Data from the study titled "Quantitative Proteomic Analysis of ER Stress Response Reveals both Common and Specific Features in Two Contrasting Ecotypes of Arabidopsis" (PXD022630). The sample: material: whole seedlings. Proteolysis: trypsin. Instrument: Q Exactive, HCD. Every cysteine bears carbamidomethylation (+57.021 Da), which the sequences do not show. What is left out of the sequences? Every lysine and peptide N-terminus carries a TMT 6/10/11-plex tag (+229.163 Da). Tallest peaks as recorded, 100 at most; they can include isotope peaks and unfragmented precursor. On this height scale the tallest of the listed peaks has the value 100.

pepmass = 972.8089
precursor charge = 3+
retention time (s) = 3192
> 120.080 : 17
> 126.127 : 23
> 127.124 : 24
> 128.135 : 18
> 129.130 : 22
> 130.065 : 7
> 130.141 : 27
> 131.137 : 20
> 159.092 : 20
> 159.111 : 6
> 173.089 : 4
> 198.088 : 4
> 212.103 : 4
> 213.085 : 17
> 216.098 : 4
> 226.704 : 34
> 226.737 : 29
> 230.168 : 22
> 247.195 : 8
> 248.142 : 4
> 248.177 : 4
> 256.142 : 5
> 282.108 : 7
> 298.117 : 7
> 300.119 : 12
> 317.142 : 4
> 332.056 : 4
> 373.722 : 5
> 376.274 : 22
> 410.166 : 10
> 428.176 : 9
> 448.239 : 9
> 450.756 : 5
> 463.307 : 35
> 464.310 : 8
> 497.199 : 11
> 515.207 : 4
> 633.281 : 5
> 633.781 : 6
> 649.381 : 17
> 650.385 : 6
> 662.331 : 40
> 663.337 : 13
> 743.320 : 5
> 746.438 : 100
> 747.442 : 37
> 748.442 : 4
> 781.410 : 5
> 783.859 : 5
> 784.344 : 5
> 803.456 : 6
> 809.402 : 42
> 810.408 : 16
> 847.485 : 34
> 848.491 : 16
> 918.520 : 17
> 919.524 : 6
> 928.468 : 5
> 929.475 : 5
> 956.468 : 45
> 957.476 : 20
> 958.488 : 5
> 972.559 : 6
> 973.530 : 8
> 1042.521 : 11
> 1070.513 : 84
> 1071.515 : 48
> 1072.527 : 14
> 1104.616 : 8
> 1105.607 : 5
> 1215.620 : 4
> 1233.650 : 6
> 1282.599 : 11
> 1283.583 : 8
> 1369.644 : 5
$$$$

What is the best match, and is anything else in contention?
W[Dioxidation]VDFFNPDSQSVEWATPWSK (very likely, 90%)

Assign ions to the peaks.
y4 = 746.44, b6 = 1070.51, b6 13C = 1071.52, b5 = 956.47, b4 = 809.40, b3 = 662.33, y4 13C = 747.44, y2 = 463.31, y5 = 847.49, reporter ion = 130.14, reporter ion = 127.12, reporter ion = 126.13, reporter ion = 129.13, cleaved tag = 230.17, y1 = 376.27, immonium W = 159.09, reporter ion = 131.14, b5 13C = 957.48, reporter ion = 128.14, y3 = 649.38, int. PD = 213.09, immonium F = 120.08, y6 = 918.52, y5 13C = 848.49, b4 13C = 810.41, b6 13C2 = 1072.53, b3 13C = 663.34, int. PDS = 300.12, a6 = 1042.52, b8 = 1282.60, int. DFF = 410.17, int. PDSQ = 428.18, b1 = 448.24, b8 13C = 1283.58, y2 13C = 464.31, int. PDS-H2O = 282.11, y6 13C = 919.52, y8 = 1233.65, y3 13C = 650.39, y4++ = 373.72, a4 = 781.41, b5 13C2 = 958.49, a5 = 928.47, y6-H2O++ = 450.76, a5 13C = 929.48, int. NP = 212.10, int. PDSQS = 515.21, int. AT = 173.09, y8-H2O = 1215.62, int. SQ = 216.10, int. SQ-H2O = 198.09, y4 13C2 = 748.44

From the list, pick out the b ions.
b1, b3, b4, b5, b6 and b8.